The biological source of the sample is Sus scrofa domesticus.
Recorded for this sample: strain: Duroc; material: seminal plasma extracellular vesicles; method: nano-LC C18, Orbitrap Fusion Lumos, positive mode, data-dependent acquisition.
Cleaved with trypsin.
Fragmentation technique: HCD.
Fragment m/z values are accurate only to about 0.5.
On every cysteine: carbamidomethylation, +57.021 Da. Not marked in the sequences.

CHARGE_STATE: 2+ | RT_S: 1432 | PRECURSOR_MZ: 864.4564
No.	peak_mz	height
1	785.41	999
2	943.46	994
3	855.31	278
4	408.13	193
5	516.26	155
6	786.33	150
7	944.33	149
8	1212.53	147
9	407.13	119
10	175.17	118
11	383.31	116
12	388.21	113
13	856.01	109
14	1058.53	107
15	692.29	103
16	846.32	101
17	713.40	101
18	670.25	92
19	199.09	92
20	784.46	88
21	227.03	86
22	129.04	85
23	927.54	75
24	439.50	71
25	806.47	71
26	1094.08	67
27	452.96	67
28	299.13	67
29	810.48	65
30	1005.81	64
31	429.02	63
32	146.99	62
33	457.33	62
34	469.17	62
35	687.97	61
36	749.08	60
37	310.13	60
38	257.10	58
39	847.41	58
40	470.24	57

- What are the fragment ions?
  y1 +R 175.17 | y4 +IVE 516.26 | y7 +SQD 846.32 | y8 +P 943.46 | y9 +D 1058.53 | b2 +II 227.03 | b3 +R 383.31 | b6 +SAE 670.25 | b7 +D 785.41 | b11 1212.53 | a2 199.09 | prec-H2O^2 855.31 | b7 13C 786.33 | y7 13C 847.41 | y8 13C 944.33

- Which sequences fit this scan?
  {"IIRSAEDPSQDIVER": "99%"}